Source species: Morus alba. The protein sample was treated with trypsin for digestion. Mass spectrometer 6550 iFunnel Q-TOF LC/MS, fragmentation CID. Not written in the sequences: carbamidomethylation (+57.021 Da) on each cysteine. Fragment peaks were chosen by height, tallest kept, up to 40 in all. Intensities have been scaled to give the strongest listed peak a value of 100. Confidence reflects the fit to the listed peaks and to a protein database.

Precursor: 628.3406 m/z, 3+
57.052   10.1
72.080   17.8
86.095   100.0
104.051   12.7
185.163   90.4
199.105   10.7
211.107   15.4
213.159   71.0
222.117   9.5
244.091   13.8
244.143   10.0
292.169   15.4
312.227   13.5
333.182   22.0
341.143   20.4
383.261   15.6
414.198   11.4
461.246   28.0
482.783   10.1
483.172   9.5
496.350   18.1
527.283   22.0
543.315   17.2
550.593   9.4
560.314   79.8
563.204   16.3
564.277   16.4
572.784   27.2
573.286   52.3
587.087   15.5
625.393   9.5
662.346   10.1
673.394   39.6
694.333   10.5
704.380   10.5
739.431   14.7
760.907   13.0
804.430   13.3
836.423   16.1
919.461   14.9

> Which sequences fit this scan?
VIVAIENPQDMIVQSAR, probability 0.99

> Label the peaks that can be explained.
333.182 = y3, 461.246 = y4, 560.314 = y5, 673.394 = y6, 804.430 = y7, 919.461 = y8, 572.784 = y10++, 694.333 = y12++, 213.159 = b2, 312.227 = b3, 383.261 = b4, 496.350 = b5, 625.393 = b6, 739.431 = b7, 222.117 = y4-H2O++, 564.277 = y10-NH3++, 185.163 = a2, 244.091 = int(EN), 341.143 = int(ENP), 72.080 = imm(V), 86.095 = imm(L/I), 104.051 = imm(M)

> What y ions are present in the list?
y3, y4, y5, y6, y7, y8, y10 and y12.